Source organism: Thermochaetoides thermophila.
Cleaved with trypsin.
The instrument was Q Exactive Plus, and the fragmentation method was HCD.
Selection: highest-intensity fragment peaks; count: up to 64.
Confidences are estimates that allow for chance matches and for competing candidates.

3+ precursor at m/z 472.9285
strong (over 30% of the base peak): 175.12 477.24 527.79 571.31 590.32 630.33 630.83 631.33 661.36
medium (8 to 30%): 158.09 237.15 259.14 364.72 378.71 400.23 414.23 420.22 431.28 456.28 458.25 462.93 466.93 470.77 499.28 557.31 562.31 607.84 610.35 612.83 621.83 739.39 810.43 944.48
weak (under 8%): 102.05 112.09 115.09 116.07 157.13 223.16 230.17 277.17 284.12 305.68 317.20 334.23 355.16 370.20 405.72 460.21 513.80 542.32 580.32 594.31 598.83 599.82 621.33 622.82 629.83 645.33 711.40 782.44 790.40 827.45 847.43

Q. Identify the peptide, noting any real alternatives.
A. [TMT6plex]-SRPGEAIGGSTR
How sure: confident, 99%
Runners-up: none

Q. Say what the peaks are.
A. 175.12 y1 | 420.22 y4 | 477.24 y5 | 590.32 y6 | 661.36 y7 | 790.40 y8 | 847.43 y9 | 944.48 y10 | 317.20 b1 | 237.15 b2++ | 378.71 b5++ | 827.45 b6 | 414.23 b6++ | 470.77 b7++ | 499.28 b8++ | 527.79 b9++ | 571.31 b10++ | 621.83 b11++ | 158.09 y1-NH3 | 259.14 y2-NH3 | 460.21 y5-NH3 | 456.28 b2-NH3 | 277.17 b3-NH3++ | 610.35 b4-NH3 | 305.68 b4-NH3++ | 739.39 b5-NH3 | 370.20 b5-NH3++ | 810.43 b6-NH3 | 405.72 b6-NH3++ | 562.31 b10-H2O++ | 612.83 b11-H2O++ | 466.93 precursor-H2O+++ | 284.12 internal-PGE | 355.16 internal-PGEA | 102.05 imm. E | 112.09 imm. R-NH3 | 230.17 tag ion

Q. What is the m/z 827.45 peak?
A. What appears at m/z 827.45 is b6, namely the first 6 residues (SRPGEA), charge 1+.

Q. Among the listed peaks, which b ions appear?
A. b1, b2, b5, b6, b7, b8, b9, b10 and b11.

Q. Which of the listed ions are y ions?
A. y1, y4, y5, y6, y7, y8, y9 and y10.